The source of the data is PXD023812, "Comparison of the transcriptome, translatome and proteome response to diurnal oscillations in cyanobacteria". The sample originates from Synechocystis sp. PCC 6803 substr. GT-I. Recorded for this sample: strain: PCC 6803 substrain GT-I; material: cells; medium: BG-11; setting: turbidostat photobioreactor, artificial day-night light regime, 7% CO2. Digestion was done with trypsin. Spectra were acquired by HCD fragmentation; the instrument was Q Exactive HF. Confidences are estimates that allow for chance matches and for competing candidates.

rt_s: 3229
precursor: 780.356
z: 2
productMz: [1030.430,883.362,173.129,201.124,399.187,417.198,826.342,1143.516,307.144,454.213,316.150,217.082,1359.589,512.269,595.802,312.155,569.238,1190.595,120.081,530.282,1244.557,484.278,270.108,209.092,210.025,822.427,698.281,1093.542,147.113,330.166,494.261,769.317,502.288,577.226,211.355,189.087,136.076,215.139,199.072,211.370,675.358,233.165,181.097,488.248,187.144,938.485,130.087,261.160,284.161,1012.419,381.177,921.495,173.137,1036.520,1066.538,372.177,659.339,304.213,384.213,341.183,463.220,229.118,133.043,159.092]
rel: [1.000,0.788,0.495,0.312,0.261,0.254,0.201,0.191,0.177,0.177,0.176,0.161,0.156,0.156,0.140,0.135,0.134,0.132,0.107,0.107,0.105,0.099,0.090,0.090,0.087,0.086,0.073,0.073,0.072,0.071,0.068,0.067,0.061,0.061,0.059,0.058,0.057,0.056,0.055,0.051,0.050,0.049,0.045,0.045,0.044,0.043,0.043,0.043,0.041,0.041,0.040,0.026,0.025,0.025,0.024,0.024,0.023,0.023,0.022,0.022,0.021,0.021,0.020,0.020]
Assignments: {"147.113": "y1+ +K", "307.144": "y2+ +C(+57.02)", "454.213": "y3+ +F", "569.238": "y4+ +D", "698.281": "y5+ +E", "769.317": "y6+ +A", "826.342": "y7+ +G", "883.362": "y8+ +G", "1030.430": "y9+ +F", "1143.516": "y10+ +L", "1244.557": "y11+ +T", "1359.589": "y12+ +D", "201.124": "b2+ +SL", "316.150": "b3+ +D", "417.198": "b4+ +T", "530.282": "b5+ +L", "130.087": "y1-NH3+", "1012.419": "y9-H2O+", "399.187": "b4-H2O+", "512.269": "b5-H2O+", "659.339": "b6-H2O+", "173.129": "a2+", "502.288": "a5+", "187.144": "int(TL-CO)", "189.087": "int(DT-CO)", "199.072": "int(DT-H2O)", "215.139": "int(TL)", "217.082": "int(DT)", "229.118": "int(LD)", "233.165": "int(LF-CO)", "261.160": "int(LF)", "312.155": "int(LDT-H2O)", "330.166": "int(LDT)", "120.081": "immonium F", "133.043": "immonium C(cam)"}
Call: SLDTLFGGAEDFC(+57.02)K, 0.99
Modifications: carbamidomethylation on C13 | Elemental formula: C68H102N16O24S | Explained intensity: 79% | Backbone bonds with an ion: 12 of 13 | Protein: Slr1962 protein (slr1962, P74100) | Location: 53-66 | Residues the ladder does not order: S1-L2